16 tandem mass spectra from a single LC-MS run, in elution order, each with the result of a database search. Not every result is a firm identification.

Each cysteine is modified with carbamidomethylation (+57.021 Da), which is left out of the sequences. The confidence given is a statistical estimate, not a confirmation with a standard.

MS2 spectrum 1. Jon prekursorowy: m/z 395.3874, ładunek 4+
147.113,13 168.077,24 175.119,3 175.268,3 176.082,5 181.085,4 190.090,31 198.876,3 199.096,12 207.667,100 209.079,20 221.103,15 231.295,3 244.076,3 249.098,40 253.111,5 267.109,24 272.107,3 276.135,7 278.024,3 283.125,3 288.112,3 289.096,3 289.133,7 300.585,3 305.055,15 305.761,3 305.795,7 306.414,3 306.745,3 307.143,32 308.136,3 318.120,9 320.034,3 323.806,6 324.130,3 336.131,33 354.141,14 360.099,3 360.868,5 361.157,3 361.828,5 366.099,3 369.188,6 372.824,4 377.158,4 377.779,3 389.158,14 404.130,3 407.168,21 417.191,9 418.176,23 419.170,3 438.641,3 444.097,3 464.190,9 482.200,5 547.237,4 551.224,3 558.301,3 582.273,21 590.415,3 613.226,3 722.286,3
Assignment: no confident match
Neutral mass: 1577.520 Da

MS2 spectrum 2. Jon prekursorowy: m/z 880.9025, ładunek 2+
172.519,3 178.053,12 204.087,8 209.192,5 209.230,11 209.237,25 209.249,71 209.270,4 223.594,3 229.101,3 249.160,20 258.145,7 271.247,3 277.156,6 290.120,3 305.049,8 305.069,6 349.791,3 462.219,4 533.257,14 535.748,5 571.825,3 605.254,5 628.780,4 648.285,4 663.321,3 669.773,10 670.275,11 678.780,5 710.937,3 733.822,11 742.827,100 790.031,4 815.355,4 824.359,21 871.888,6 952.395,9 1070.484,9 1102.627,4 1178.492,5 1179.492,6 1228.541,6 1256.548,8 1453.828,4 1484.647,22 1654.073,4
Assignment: IYPMGEHREDAGEEK
How sure: very strong, 99%
Precursor error: +3.9 ppm | Backbone bonds with an ion: 7 of 14 | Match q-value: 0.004 | Source protein: Secretogranin-1 (Chgb, P16014) | Neutral mass: 1759.790 Da
Assignments: internal PM = 229.101; a2 = 249.160; y2-H2O = 258.145; b2 = 277.156; y4 = 462.219; y5 = 533.257; y9^2 = 535.748; y11^2 = 628.780; y6 = 648.285; y13-H2O^2 = 733.822; y13^2 = 742.827; y14-H2O^2 = 815.355; y14^2 = 824.359; precursor-H2O^2 = 871.888; y9 = 1070.484; b10 = 1228.541; y11 = 1256.548; y13 = 1484.647

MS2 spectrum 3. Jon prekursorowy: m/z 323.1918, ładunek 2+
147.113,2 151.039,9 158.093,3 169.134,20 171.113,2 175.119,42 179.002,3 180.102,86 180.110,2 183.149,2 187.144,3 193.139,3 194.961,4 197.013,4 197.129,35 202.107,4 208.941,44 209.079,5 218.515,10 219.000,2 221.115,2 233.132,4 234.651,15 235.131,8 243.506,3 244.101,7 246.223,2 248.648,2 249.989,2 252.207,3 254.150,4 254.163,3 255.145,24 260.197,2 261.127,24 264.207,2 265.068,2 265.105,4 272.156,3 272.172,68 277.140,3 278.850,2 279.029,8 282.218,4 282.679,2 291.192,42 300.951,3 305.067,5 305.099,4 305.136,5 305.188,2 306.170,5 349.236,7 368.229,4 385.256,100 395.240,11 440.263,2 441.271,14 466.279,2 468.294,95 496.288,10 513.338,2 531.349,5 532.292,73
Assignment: no confident match
Neutral mass: 644.369 Da

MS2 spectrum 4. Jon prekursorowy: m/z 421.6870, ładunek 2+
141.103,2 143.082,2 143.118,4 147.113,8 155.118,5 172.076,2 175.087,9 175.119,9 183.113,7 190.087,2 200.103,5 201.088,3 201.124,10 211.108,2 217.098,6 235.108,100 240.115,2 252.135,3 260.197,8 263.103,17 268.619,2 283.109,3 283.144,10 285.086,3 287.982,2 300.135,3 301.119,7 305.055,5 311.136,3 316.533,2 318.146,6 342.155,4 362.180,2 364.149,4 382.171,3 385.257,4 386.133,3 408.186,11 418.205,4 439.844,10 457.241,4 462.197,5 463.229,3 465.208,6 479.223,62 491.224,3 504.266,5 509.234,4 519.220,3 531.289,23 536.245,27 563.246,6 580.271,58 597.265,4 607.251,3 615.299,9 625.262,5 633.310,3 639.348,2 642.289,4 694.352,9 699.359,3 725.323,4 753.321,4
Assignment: no reliable match
Neutral mass: 841.359 Da

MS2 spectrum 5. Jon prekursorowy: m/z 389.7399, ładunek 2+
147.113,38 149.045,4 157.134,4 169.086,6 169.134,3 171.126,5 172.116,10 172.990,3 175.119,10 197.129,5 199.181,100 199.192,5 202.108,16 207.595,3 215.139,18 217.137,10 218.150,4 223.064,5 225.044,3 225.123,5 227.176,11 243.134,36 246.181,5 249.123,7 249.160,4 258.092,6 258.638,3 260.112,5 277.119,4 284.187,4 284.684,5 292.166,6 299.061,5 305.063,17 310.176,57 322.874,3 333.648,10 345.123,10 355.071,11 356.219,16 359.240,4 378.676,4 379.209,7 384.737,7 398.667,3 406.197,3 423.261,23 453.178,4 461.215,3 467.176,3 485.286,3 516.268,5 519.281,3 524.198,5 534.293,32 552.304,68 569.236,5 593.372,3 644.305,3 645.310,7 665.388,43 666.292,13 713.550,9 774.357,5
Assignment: none found
Neutral mass: 777.465 Da

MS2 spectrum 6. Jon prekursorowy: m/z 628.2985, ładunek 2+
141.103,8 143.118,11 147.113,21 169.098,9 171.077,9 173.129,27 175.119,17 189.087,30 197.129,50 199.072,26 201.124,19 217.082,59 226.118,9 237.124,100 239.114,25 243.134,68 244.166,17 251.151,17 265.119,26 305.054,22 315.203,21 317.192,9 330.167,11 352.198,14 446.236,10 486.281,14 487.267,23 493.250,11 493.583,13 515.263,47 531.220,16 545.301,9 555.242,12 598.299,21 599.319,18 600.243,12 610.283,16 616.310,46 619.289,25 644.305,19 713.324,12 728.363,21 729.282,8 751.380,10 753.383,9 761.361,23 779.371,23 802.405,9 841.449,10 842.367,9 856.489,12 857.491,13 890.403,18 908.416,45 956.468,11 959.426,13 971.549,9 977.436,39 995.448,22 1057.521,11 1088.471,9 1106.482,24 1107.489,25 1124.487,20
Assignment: TYLHTYESEI
How sure: strong, 95%
Precursor error: +4.5 ppm | Backbone bonds with an ion: 7 of 9 | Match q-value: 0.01 | Source protein: Autotaxin (Enpp2, Q9R1E6) | Neutral mass: 1254.582 Da
Assignments: internal ES-CO = 189.087; internal ES-H2O = 199.072; internal ES = 217.082; a2 = 237.124; internal HT = 239.114; y2-H2O = 243.134; internal LH = 251.151; b2 = 265.119; y3-H2O = 330.167; internal LHT = 352.198; a4 = 487.267; b4 = 515.263; internal HTYE = 531.220; b5-H2O = 598.299; b5 = 616.310; precursor-H2O^2 = 619.289; a6 = 751.380; b6-H2O = 761.361; b6 = 779.371; b7-H2O = 890.403; b7 = 908.416; b8-H2O = 977.436; b8 = 995.448; b9-H2O = 1106.482; b9-H2O+i = 1107.489; b9 = 1124.487

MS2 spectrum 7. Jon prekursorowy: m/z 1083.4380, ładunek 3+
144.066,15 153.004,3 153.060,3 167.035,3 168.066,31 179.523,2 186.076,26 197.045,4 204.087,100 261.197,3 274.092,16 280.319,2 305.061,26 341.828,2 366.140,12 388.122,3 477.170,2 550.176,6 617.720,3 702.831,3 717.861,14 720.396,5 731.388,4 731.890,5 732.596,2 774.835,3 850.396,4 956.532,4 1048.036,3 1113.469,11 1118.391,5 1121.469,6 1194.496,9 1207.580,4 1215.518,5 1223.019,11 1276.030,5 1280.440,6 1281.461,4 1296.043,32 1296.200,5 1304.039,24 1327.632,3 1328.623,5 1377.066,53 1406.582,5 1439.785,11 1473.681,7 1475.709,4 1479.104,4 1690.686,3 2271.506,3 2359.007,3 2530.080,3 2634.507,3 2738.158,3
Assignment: no reliable match
Neutral mass: 3247.292 Da

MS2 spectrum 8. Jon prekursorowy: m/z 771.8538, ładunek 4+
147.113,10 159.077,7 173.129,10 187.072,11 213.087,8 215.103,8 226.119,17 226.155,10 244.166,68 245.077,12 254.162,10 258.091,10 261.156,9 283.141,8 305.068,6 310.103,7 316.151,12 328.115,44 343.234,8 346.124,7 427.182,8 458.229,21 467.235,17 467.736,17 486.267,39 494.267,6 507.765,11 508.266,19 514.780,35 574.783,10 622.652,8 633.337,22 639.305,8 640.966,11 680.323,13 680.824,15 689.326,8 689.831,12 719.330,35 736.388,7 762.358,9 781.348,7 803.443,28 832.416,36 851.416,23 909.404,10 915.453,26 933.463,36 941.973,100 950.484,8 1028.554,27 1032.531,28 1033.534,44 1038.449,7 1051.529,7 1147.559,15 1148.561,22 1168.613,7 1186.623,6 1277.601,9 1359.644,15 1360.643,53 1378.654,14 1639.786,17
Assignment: GELEHSQQEEDGEEAMVGTPQGLFPQGGK
How sure: strong, 90%
Precursor error: +2.7 ppm | Backbone bonds with an ion: 11 of 28 | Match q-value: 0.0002 | Source protein: Chromogranin-A (Chga, P26339) | Neutral mass: 3083.386 Da
Assignments: y1 = 147.113; a2 = 159.077; b2 = 187.072; y3 = 261.156; y5 = 486.267; y10^2 = 514.780; y6 = 633.337; b7 = 781.348; y8 = 803.443; b8 = 909.404; y10 = 1028.554; b9 = 1038.449; y12-H2O = 1168.613; y12 = 1186.623

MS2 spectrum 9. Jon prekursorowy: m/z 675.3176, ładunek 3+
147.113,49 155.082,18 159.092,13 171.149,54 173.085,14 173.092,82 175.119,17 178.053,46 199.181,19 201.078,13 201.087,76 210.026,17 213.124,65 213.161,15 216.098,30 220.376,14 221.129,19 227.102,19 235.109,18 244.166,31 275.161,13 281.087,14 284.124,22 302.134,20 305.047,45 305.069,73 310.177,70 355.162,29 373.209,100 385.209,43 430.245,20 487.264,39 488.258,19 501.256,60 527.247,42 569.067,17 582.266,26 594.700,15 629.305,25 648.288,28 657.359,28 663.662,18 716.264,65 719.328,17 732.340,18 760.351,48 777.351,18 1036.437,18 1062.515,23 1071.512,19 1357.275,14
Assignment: unidentified
Neutral mass: 2022.931 Da

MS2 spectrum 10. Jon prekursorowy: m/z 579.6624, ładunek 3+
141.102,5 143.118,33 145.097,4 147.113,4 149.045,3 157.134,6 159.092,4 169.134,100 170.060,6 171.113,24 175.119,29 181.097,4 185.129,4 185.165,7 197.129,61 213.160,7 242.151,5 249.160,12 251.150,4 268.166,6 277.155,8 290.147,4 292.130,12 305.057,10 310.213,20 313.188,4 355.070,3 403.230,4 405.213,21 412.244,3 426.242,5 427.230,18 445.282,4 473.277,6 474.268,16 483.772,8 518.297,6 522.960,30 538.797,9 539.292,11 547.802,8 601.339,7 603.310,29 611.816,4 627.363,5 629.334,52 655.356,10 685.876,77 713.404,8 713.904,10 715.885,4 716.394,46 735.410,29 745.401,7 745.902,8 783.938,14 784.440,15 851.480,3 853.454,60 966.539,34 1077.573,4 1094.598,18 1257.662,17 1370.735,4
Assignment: VAPVLYQLHLEALDR
How sure: very strong, 99%
Precursor error: +1.9 ppm | Backbone bonds with an ion: 13 of 14 | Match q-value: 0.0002 | Source protein: Extracellular serine/threonine protein kinase FAM20C (Fam20c, Q5MJS3) | Neutral mass: 1735.965 Da
Assignments: a2 = 143.118; internal AL-CO = 157.134; internal PV-CO = 169.134; b2 = 171.113; y1 = 175.119; internal AL = 185.129; internal VL-CO = 185.165; internal PV = 197.129; internal VL = 213.160; internal QL = 242.151; internal LY-CO = 249.160; internal LH = 251.150; b3 = 268.166; internal LY = 277.155; y2 = 290.147; internal YQ = 292.130; internal PVL = 310.213; y3 = 403.230; internal LYQ = 405.213; y7^2 = 427.230; internal PVLY = 473.277; y4 = 474.268; y8^2 = 483.772; internal LYQL = 518.297; y13^3 = 522.960; y9-H2O^2 = 538.797; y9-NH3^2 = 539.292; y9^2 = 547.802; internal PVLYQ = 601.339; y5 = 603.310; y10^2 = 629.334; y11^2 = 685.876; y6 = 716.394; y12^2 = 735.410; y13^2 = 783.938; y13^2+i = 784.440; y7 = 853.454; y8 = 966.539; y9-NH3 = 1077.573; y9 = 1094.598; y10 = 1257.662; y11 = 1370.735

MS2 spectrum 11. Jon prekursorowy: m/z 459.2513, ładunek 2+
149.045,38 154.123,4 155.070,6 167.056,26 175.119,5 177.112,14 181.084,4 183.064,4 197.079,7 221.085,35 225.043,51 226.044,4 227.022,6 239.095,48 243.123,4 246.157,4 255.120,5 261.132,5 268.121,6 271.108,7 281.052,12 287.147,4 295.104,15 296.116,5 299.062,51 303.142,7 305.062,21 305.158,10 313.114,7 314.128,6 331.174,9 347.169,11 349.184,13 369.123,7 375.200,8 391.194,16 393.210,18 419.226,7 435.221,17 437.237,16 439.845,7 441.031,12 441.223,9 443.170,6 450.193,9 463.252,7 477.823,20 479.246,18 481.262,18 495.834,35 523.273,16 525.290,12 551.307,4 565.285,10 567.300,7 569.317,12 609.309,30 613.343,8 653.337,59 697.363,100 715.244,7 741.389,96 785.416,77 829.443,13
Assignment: none found
Neutral mass: 916.488 Da

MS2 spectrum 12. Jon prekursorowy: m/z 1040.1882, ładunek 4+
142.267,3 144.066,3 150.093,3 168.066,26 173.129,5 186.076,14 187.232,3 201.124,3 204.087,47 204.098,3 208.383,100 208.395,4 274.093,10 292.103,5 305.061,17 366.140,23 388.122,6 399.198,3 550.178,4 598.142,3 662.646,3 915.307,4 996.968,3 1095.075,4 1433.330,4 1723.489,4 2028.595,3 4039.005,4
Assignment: no reliable match
Neutral mass: 4156.724 Da

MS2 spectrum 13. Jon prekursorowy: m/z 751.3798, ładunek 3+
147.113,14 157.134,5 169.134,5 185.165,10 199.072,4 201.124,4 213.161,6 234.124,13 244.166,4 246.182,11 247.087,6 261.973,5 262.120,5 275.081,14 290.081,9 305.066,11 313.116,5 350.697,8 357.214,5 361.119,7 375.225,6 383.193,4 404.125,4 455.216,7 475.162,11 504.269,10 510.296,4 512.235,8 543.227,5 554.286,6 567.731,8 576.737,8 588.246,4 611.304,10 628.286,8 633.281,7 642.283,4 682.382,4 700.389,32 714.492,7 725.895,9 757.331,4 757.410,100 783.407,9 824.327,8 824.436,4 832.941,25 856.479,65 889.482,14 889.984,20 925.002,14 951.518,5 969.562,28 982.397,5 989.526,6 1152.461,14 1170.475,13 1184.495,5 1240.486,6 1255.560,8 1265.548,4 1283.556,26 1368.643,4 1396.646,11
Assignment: unassigned
Neutral mass: 2251.118 Da

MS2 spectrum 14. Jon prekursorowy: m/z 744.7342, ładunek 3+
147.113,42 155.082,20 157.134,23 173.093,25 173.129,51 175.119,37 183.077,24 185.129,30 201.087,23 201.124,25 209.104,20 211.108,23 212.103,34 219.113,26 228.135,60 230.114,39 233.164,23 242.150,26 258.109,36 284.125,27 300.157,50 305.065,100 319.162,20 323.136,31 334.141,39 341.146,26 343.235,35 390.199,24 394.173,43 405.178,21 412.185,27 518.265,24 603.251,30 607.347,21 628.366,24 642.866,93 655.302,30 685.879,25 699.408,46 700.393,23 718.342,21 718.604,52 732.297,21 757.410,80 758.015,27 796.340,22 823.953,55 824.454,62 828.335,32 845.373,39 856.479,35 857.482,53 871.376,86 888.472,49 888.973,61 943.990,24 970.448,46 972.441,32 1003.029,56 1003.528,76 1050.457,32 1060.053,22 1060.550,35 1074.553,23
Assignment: INTQEYLDVLGRPMVLAGDK
How sure: strong, 90%
Precursor error: +8.4 ppm | Backbone bonds with an ion: 9 of 19 | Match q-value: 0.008 | Source protein: Voltage-dependent calcium channel subunit alpha-2/delta-1 (Cacna2d1, O08532) | Neutral mass: 2231.181 Da
Assignments: y1 = 147.113; b2-NH3 = 211.108; b2 = 228.135; y3 = 319.162; y4 = 390.199; y12^2 = 628.366; y13^2 = 685.879; y15^2 = 823.953; y15^2+i = 824.454; y16^2 = 888.472; y16^2+i = 888.973; y17-NH3^2 = 943.990; y18^2 = 1003.029; y18^2+i = 1003.528; y19^2 = 1060.053; y19^2+i = 1060.550

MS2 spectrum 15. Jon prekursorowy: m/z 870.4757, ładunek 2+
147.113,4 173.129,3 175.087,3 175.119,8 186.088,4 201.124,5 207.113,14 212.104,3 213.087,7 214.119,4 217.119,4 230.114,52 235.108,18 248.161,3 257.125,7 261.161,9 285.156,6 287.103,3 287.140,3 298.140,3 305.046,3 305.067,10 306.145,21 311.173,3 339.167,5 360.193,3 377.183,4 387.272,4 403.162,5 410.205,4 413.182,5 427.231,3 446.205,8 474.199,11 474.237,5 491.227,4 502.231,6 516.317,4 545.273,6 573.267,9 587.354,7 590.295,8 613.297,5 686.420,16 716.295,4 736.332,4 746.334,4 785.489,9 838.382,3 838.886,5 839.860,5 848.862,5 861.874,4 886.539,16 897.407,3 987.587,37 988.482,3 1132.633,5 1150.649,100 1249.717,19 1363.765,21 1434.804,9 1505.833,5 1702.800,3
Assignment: AYAANVYTTVVAELVR
How sure: very strong, 99%
Precursor error: +6.6 ppm | Backbone bonds with an ion: 13 of 15 | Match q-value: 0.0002 | Source protein: Epididymis-specific alpha-mannosidase (Man2b2, O54782) | Neutral mass: 1738.937 Da
Assignments: internal TV-CO = 173.129; y1 = 175.119; internal AN = 186.088; internal TV = 201.124; a2 = 207.113; internal NV = 214.119; b2 = 235.108; internal AAN = 257.125; internal ANV = 285.156; b3 = 306.145; b4 = 377.183; y3 = 387.272; b5-NH3 = 474.199; b5 = 491.227; y4 = 516.317; b6-NH3 = 573.267; y5 = 587.354; b6 = 590.295; y6 = 686.420; b7-NH3 = 736.332; y7 = 785.489; y8 = 886.539; y9 = 987.587; y10-H2O = 1132.633; y10 = 1150.649; y11 = 1249.717; y12 = 1363.765; y13 = 1434.804; y14 = 1505.833

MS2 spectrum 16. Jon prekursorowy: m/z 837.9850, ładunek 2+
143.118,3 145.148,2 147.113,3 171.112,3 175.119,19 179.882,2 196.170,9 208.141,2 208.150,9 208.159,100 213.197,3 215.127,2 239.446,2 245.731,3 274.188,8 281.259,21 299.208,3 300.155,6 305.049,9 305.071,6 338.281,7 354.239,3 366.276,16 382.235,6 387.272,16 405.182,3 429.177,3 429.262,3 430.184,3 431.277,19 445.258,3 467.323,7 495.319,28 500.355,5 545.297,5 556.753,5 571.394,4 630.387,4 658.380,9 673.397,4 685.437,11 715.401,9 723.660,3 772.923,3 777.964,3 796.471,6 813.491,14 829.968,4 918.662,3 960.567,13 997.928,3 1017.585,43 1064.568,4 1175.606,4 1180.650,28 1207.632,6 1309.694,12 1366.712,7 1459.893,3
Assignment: none found
Neutral mass: 1673.955 Da

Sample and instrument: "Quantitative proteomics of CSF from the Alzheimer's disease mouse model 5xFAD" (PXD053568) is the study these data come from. The sample was obtained from Mus musculus. The sample: material: cerebrospinal fluid. The digest was prepared with trypsin. Mass spectrometer: Q Exactive HF. Fragmentation method: HCD.